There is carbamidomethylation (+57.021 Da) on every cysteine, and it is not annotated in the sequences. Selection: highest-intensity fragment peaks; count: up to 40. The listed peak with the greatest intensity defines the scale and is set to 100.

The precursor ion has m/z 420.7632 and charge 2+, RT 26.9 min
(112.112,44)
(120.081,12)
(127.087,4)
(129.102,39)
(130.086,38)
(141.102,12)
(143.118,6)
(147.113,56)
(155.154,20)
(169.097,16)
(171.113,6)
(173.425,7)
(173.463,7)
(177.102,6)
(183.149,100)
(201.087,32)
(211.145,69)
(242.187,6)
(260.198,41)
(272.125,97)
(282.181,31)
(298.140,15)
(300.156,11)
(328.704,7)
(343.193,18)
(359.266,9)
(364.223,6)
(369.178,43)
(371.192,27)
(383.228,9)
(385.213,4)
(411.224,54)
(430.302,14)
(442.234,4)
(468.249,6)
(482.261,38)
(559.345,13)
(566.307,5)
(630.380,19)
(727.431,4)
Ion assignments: none made
Suggested sequence: no confident match
Observed mass: 839.512 Da

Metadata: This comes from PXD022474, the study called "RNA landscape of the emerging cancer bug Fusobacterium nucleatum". Sample species: Fusobacterium nucleatum subsp. nucleatum ATCC 23726. Proteins alkylated, acetone precipitated and trypsin digested; peptides desalted and analysed by nano LC-MS/MS on an Orbitrap Fusion with PicoView ion source. Sample details: strain: ATCC 23726. Protein cleavage by trypsin. MS instrument: Orbitrap Fusion | fragmentation: HCD.